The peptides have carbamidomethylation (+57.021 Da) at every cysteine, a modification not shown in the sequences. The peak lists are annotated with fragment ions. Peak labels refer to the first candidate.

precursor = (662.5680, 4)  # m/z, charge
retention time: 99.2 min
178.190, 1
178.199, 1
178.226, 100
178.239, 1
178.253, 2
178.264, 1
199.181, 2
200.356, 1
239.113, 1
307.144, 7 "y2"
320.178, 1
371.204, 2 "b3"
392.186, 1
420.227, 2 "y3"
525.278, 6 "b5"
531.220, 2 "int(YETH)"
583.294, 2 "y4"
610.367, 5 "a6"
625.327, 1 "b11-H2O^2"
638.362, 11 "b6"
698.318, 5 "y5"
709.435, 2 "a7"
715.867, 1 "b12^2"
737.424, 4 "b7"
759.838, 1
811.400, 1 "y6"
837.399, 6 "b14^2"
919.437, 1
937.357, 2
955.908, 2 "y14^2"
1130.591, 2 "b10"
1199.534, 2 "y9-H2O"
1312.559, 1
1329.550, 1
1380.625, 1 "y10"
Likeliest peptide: VRDPGLVYETHYQDYIDYLCK
P(correct): 0.99
Molecular formula: C120H175N29O37S | Calculated mass: 2646.2424 Da | Precursor mass error: +0.2 ppm | Matched intensity: 34%

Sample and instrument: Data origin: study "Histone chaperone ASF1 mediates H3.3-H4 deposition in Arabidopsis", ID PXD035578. The sample derives from Arabidopsis thaliana. The study asks whether the Arabidopsis histone chaperone ASF1 works with the HIRA (H3.3) or CAF-1 (H3.1) deposition pathway. Immunoprecipitation-mass spectrometry of tagged ASF1A and ASF1B from inflorescences identified interacting proteins, alongside genetic, chromatin and transcriptomic analyses of asf1 mutants. Conditions of this sample: strain: Col-0; method: IP-MS, 140 min gradient, Orbitrap. The protease used was trypsin. Acquired with HCD fragmentation.